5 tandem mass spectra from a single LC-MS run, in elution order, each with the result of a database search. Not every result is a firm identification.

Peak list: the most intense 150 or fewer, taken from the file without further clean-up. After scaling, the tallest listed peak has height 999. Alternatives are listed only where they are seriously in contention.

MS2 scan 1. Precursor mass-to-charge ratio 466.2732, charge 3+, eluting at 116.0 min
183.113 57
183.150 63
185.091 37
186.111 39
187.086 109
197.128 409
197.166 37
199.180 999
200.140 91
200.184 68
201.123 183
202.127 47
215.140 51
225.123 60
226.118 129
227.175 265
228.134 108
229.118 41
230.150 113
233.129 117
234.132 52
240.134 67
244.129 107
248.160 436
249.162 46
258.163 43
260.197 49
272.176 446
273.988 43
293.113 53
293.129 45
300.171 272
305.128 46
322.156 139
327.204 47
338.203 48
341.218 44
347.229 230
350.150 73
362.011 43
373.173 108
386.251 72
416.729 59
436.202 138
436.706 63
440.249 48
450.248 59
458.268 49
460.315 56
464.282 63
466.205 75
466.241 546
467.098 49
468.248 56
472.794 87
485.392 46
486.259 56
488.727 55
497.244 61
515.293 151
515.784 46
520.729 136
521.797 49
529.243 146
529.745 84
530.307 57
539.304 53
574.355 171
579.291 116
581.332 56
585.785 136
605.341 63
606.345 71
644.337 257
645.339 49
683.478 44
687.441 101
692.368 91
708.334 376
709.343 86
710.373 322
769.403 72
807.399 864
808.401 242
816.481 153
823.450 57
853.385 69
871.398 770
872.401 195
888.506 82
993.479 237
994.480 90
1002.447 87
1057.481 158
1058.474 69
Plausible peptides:
* [-18.0106]-ELLDKEINLVTK (confidence 70%)
* none of these (confidence 30%)
Neutral mass: 1395.798 Da
Matched peaks:
  248.16 y2
  347.23 y3
  460.32 y4
  574.36 y5
  687.44 y6
  816.48 y7
  472.79 y8 2+
  530.31 y9 2+
  225.12 b2
  338.20 b3
  581.33 b5
  710.37 b6
  823.45 b7
  230.15 y2-H2O
  464.28 y8-NH3 2+
  521.80 y9-NH3 2+
  692.37 b6-H2O
  197.13 a2
  327.20 internal NLV
  341.22 internal INL
  373.17 internal DKE
  486.26 internal LDKE
  249.16 y2 M+1

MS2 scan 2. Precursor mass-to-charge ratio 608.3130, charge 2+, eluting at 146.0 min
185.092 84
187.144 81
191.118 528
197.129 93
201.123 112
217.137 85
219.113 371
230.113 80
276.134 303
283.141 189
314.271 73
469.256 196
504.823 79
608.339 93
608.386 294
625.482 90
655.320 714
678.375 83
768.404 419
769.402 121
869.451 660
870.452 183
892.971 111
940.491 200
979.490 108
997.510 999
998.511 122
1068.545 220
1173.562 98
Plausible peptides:
* FAGATIGEFFR (confidence 99%)
Cleavages seen: 7 of 10
Species: Chlorobaculum tepidum
Neutral mass: 1214.611 Da
Termini: one end was not made by the enzyme
Stretches of unproven order: G7-E8, F9-R11
Matched peaks:
  469.26 y3
  655.32 y5
  768.40 y6
  869.45 y7
  940.49 y8
  997.51 y9
  1068.55 y10
  219.11 b2
  276.13 b3
  191.12 a2
  230.11 internal GAT
  769.40 y6 M+1
  870.45 y7 M+1
  998.51 y9 M+1

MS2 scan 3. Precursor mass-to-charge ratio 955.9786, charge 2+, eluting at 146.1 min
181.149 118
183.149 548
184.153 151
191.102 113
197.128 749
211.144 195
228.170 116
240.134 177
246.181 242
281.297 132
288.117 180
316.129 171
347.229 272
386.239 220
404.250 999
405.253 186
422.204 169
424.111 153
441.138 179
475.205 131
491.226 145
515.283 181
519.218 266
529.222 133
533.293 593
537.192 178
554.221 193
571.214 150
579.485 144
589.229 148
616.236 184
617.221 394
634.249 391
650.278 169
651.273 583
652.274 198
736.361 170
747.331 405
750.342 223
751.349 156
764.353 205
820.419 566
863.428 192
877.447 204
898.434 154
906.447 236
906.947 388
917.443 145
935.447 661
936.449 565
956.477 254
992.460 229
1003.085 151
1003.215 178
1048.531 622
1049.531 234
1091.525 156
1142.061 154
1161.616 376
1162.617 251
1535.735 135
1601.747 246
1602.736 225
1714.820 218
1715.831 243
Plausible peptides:
* VPLD[-18.0106]NNDLIDTWEGTVK (confidence 45%)
* VPLDNND[-18.0106]LIDTWEGTVK (confidence 45%)
Species: Chlorobaculum tepidum
Neutral mass: 1909.943 Da
Matched peaks (top candidate):
  246.18 y2
  347.23 y3
  404.25 y4
  533.29 y5
  820.42 y7
  935.45 y8
  1048.53 y9
  1161.62 y10
  1601.75 y14
  1714.82 y15
  906.45 y16 2+
  197.13 b2
  750.34 b7
  863.43 b8
  228.17 y2-H2O
  386.24 y4-H2O
  515.28 y5-H2O
  917.44 y8-H2O
  183.15 internal PL-CO
  211.14 internal PL
  288.12 internal EGT
  316.13 internal WE
  422.20 internal PLD[-18.0106]N
  441.14 internal D[-18.0106]NND
  651.27 internal PLD[-18.0106]NND
  184.15 internal PL-CO M+1
  405.25 y4 M+1
  652.27 internal PLD[-18.0106]NND M+1
  751.35 b7 M+1
  906.95 y16 2+ M+1
  936.45 y8 M+1
  1049.53 y9 M+1
  1162.62 y10 M+1
  1715.83 y15 M+1

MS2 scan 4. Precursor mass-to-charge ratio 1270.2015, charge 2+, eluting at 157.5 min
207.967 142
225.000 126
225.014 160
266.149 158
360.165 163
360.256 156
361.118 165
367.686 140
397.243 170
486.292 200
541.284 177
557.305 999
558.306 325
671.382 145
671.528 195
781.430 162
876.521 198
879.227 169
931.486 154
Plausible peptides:
* VTTLAYKVTPYTFGALVGVPAGNAK selected as M+1 (confidence 60%)
* none of these (confidence 40%)
Neutral mass: 2538.388 Da (M+1 peak)
Matched peaks:
  557.31 y6
  781.43 y16 2+
  486.29 b5
  876.52 b8
  397.24 b4-H2O
  558.31 y6 M+1

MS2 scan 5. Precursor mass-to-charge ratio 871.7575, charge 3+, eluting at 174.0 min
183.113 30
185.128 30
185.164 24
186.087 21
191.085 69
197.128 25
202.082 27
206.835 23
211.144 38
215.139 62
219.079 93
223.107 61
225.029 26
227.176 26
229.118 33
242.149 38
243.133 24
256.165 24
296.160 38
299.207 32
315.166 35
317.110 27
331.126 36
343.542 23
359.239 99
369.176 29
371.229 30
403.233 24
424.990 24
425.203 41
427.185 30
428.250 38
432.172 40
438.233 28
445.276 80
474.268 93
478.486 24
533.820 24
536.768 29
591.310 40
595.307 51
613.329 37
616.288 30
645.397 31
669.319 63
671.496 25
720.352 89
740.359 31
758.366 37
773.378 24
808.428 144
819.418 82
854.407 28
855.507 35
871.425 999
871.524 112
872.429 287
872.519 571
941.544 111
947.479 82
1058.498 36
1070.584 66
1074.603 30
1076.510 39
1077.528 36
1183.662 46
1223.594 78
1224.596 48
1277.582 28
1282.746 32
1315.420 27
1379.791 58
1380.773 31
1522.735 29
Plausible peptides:
* SMVSGGDSQKLDALFEQVESEVTR selected as M+1 (confidence 90%)
Cleavages seen: 8 of 23
Species: Chlorobaculum tepidum
Neutral mass: 2612.251 Da (M+1 peak)
Stretches of unproven order: S1-M2, V3-L11, D12-L14, S20-R24
Matched peaks:
  591.31 y5
  296.16 y5 2+
  720.35 y6
  819.42 y7
  947.48 y8
  1076.51 y9
  1223.59 y10
  1522.74 y13
  219.08 b2
  191.09 a2
  871.43 p 3+
  202.08 internal SGG
  317.11 internal SGGD
  331.13 internal DSQ
  428.25 internal KLDA
  1224.60 y10 M+1

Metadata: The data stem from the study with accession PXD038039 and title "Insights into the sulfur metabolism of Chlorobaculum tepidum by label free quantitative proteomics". Sample: Chlorobaculum tepidum TLS. Sample conditions: material: whole cell lysate; time: 40 hours post incubation. Protein digestion was performed with trypsin. The fragmentation method was HCD.